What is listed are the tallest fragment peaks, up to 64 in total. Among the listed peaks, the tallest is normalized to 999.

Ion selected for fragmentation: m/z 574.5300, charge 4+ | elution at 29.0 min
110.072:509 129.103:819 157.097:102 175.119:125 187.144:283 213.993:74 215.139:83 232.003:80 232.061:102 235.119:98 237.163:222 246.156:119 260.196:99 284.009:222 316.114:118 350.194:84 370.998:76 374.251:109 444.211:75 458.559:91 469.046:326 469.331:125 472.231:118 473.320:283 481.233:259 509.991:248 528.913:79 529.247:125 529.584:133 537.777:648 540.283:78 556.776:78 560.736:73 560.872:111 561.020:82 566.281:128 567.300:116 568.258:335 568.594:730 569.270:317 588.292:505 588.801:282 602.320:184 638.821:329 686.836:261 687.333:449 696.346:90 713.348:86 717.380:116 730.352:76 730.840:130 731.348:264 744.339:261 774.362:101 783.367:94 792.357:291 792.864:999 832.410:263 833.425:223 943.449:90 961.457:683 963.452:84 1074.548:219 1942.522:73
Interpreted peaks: y1 at 175.119 | y2 at 246.156 | y3 at 374.251 | y4 at 473.320 | y4^2 at 237.163 | y6 at 717.380 | y7 at 832.410 | y8 at 961.457 | y8^2 at 481.233 | y9 at 1074.548 | y9^2 at 537.777 | y10^2 at 588.292 | y11^2 at 638.821 | b2 at 157.097 | b6 at 602.320 | b7 at 731.348 | y6-H2O^2 at 350.194 | y8-H2O at 943.449 | y8-H2O^2 at 472.231 | y12-H2O^2 at 686.836 | y12-NH3^2 at 687.333 | y13-H2O^2 at 730.352 | y13-NH3^2 at 730.840 | y14-NH3^2 at 774.362 | b7-H2O at 713.348 | b9-H2O^2 at 444.211 | a2 at 129.103 | int. TI-CO at 187.144 | int. TI at 215.139
Candidate sequences:
  GVKESTESSNTTIEDEDVKAR: 99%
PTMs: none
Elemental formula: C92H155N27O41
Calculated mass: 2294.0874 Da
Precursor mass error: +1.5 ppm
Cleavages seen: 13 of 20
Protein match: Calcium/calmodulin-dependent protein kinase type II subunit delta (CAMK2D, Q13557)
Organism: Homo sapiens

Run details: Organism: Homo sapiens. Peptide fragmentation: HCD.